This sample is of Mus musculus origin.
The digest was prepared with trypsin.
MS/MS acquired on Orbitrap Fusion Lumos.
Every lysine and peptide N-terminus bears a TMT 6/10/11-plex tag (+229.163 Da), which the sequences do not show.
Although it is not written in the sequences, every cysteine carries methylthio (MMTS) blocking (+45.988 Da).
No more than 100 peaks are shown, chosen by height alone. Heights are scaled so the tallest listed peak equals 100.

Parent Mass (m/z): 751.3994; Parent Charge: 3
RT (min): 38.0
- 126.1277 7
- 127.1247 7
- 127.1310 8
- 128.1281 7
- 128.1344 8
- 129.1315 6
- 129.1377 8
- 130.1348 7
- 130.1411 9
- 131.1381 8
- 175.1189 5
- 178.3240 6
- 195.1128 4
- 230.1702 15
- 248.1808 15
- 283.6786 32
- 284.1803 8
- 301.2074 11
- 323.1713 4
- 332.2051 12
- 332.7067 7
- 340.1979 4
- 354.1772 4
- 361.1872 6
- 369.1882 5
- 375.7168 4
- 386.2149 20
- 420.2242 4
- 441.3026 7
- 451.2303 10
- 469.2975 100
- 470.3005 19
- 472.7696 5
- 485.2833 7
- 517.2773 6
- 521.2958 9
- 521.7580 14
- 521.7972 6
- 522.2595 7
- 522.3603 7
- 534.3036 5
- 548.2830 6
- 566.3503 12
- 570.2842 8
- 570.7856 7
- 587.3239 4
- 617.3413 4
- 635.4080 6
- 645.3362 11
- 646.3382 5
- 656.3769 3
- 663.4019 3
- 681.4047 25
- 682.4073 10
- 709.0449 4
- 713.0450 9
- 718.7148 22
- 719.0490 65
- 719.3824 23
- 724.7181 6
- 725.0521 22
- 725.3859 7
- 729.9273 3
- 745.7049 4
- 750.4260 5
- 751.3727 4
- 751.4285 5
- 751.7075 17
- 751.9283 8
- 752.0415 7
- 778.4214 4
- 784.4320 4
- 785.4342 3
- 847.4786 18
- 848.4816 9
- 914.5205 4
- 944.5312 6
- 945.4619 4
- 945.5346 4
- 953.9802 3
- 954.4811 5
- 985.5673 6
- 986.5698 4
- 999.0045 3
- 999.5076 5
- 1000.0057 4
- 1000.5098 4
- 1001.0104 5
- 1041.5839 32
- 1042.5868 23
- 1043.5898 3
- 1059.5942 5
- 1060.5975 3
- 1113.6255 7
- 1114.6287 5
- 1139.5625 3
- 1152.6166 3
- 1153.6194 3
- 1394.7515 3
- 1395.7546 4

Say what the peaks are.
175.1189  y1 +R
386.2149  y3 +PN
485.2833  y4 +V
681.4047  y6 +PV
945.4619  y8 +PS(ph)
521.7580  y9^2+ +P
1139.5625  y10 +P
570.2842  y10^2+
301.2074  b1 +A
469.2975  b3 +PA
566.3503  b4 +P
663.4019  b5 +P
985.5673  b8 +PPQ
1113.6255  b9 +Q
369.1882  y3-NH3
375.7168  y7-H3PO4^2+
847.4786  y8-H3PO4
944.5312  y9-H3PO4
472.7696  y9-H3PO4^2+
1041.5839  y10-H3PO4
521.2958  y10-H3PO4^2+
1394.7515  y13-H3PO4
441.3026  a3
635.4080  a5
195.1128  internal PP
323.1713  internal PPQ
354.1772  internal PQQ
420.2242  internal PPPQ
451.2303  internal PPQQ
517.2773  internal PPPPQ
548.2830  internal PPPQQ
645.3362  internal PPPPQQ
230.1702  whole tag
126.1277  tag reporter
127.1247  tag reporter
127.1310  tag reporter
128.1281  tag reporter
128.1344  tag reporter
129.1315  tag reporter
129.1377  tag reporter
130.1348  tag reporter
130.1411  tag reporter
131.1381  tag reporter
470.3005  b3 isotope
521.7972  y10-H3PO4^2+ isotope
522.2595  y9^2+ isotope
570.7856  y10^2+ isotope
646.3382  internal PPPPQQ isotope
682.4073  y6 isotope
848.4816  y8-H3PO4 isotope
945.5346  y9-H3PO4 isotope
986.5698  b8 isotope
1042.5868  y10-H3PO4 isotope
1043.5898  y10-H3PO4 2nd isotope
1114.6287  b9 isotope
1395.7546  y13-H3PO4 isotope

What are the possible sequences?
APAPPPPQQPPPS(ph)PVVPNR
Probability: 98%

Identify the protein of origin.
Protein cordon-bleu (Cobl, Q5NBX1), residues 360 to 378.